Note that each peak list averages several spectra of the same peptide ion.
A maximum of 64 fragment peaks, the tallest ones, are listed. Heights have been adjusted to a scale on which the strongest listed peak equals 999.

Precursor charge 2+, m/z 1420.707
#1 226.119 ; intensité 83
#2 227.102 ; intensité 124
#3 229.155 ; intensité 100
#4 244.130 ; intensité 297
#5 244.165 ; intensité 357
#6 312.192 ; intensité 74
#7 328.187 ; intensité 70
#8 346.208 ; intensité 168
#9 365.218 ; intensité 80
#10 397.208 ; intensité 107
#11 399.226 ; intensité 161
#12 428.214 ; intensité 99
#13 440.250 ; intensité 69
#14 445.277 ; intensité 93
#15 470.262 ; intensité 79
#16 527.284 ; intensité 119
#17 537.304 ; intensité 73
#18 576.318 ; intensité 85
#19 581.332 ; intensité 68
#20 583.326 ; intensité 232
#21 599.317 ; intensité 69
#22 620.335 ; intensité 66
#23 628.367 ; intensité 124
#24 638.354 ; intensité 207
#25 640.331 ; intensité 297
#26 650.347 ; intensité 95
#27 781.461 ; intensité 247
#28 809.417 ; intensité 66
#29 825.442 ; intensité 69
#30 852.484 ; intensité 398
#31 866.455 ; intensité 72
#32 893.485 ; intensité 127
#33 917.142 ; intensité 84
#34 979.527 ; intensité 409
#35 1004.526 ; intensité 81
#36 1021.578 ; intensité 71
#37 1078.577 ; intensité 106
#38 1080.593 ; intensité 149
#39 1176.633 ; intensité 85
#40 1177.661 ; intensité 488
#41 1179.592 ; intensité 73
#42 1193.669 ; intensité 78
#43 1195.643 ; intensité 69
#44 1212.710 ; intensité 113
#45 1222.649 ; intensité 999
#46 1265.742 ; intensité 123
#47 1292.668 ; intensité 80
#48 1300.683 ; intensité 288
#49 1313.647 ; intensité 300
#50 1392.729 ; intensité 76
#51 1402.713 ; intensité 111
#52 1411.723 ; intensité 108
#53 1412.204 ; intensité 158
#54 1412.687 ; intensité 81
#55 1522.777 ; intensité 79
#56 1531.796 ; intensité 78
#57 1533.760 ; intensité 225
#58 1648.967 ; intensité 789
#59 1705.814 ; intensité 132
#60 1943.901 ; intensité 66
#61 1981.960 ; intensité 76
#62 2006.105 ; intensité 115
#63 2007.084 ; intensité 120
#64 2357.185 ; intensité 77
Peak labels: y(4) at 346.208 | y(5) +V at 445.277 | y(6) +M at 576.318 | y(15) at 1533.760 | y(17) +GD at 1705.814 | y(19) +YL at 1981.960 | y(25)++ at 1313.647 | b(3) +TLP at 312.192 | prec-NH3++ at 1412.204 | prec-NH3++ 13C at 1412.687
Interpretation: TLPELSFAYLGDARNNMGNSLMVGAAK
Assignment confidence: good, 90%
Modifications: none; Share of listed intensity explained: 14%; Bond coverage: 8 of 26; Order not fixed by the main ion series: T1-L2, E4-A8, Y9-L10, G11-D12, A13-L21, G24-K27

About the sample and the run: The sample analysed here came from Escherichia coli. Fragmentation technique: HCD.